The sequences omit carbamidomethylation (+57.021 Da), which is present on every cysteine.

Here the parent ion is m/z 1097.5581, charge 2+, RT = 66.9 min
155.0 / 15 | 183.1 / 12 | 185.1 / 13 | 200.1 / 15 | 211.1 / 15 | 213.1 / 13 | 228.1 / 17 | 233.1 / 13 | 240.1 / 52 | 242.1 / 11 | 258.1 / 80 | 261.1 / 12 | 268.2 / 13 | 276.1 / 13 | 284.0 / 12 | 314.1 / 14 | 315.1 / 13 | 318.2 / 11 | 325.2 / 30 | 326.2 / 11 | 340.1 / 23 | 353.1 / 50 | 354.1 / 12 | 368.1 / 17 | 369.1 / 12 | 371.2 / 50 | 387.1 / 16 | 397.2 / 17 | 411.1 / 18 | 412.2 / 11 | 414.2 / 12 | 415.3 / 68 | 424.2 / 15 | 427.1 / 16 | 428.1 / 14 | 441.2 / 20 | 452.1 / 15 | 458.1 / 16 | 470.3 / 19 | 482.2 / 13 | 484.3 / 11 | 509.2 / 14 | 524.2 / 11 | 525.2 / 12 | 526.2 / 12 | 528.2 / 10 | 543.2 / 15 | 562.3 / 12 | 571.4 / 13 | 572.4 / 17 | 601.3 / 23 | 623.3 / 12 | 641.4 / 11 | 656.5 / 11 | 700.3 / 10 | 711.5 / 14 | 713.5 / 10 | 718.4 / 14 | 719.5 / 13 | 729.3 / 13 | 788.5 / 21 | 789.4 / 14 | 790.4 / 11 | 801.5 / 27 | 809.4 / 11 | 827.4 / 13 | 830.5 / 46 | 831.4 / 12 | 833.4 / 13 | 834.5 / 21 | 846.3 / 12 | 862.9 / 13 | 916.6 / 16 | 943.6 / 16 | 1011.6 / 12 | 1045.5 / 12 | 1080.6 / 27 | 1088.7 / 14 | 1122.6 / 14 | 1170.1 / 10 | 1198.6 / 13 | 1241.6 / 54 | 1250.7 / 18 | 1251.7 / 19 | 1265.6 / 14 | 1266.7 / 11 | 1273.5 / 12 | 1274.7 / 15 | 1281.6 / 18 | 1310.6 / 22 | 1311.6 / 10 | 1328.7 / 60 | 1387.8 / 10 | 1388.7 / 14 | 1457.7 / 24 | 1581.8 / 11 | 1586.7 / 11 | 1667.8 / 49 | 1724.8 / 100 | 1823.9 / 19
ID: EQIVGPLESPVEDSLWPYK(+8.01), 99%
Molecular formula: C95[13C]6H152N20[15N]2O32
Explained intensity: 45%
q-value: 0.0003
Protein: Deoxynucleoside triphosphate triphosphohydrolase SAMHD1 (SAMHD1, Q9Y3Z3)
Residues: 270-288
Organism: Homo sapiens
Observed mass: 2193.102 Da
Residues whose order the peaks leave open: E1-Q2, P6-L7, P10-V11, S14-L15
Assigned peaks:
155.0  y1
318.2  y2
415.3  y3
601.3  y4
801.5  y6
916.6  y7
1045.5  y8
1241.6  y10
1328.7  y11
1457.7  y12
729.3  y12(2+)
1667.8  y14
834.5  y14(2+)
1724.8  y15
862.9  y15(2+)
1823.9  y16
258.1  b2
371.2  b3
470.3  b4
397.2  y3-18
1310.6  y11-18
240.1  b2-18
353.1  b3-18
452.1  b4-18
509.2  b5-18
1088.7  prec-18(2+)

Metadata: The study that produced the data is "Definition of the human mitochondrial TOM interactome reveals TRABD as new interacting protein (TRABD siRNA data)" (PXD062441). Source species: Homo sapiens. Sample conditions: strain: HEK293 Flp-In T-REx; material: whole cell lysate; medium: SILAC DMEM high glucose with 10% dialyzed FBS; time: 72 h after siRNA transfection; silac mix: TRABD siRNA versus non-targeting siRNA. Cleavage enzyme: trypsin. Acquisition details: instrument Orbitrap Ascend, fragmentation HCD. Fragment tolerance: 0.5 m/z.